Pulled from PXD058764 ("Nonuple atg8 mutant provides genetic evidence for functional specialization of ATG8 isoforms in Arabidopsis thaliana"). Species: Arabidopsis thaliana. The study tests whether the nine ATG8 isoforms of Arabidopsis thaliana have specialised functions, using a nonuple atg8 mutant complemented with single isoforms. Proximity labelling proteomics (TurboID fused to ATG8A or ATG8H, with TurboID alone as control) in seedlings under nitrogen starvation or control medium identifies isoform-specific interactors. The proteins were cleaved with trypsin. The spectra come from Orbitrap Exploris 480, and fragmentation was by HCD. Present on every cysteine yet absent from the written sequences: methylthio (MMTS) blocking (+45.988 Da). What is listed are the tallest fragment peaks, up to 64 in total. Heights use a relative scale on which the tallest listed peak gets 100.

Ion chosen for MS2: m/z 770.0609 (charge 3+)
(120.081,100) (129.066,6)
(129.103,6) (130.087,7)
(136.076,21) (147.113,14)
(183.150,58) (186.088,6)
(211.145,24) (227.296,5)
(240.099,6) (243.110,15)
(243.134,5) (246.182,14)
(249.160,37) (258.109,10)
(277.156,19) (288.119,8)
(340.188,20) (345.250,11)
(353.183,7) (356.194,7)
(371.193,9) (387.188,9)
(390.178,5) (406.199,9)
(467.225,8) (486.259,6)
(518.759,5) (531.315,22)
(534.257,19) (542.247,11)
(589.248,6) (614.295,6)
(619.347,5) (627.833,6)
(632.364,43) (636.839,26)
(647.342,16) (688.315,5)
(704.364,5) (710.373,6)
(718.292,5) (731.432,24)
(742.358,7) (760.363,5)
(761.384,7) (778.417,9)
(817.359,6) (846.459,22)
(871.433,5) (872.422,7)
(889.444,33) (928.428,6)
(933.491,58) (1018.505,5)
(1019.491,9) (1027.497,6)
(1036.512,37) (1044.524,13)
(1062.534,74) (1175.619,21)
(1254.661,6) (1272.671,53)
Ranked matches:
- YIEQLGGQFPIESDVTGEVVK [0.99]
Share of listed intensity explained: 91%; Cleavages seen: 18 of 20; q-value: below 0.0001
Annotation: immonium F (120.081); y1-H2O (129.103); y1-NH3 (130.087); immonium Y (136.076); y1 (147.113); internal PI-CO (183.150); internal GQ (186.088); internal PI (211.145); internal EQ-H2O (240.099); internal GGQ (243.110); internal IE (243.134); y2 (246.182); a2 (249.160); internal EQ (258.109); b2 (277.156); internal TGE (288.119); internal PIE (340.188); y3 (345.250); internal IEQ-H2O (353.183); internal QLGG (356.194); internal IEQ (371.193); internal VTGE (387.188); internal GGQF (390.178); b3 (406.199); y5 (531.315); b4 (534.257); internal PIESD (542.247); a5 (619.347); y12-H2O^2+ (627.833); y6 (632.364); y12^2+ (636.839); b5 (647.342); b6 (704.364); y13^2+ (710.373); y7 (731.432); b7 (761.384); y8 (846.459); b8-H2O (871.433); b8-NH3 (872.422); b8 (889.444); y9 (933.491); b9-H2O (1018.505); b9-NH3 (1019.491); b9 (1036.512); y10-H2O (1044.524); y10 (1062.534); y11 (1175.619); y12-H2O (1254.661); y12 (1272.671)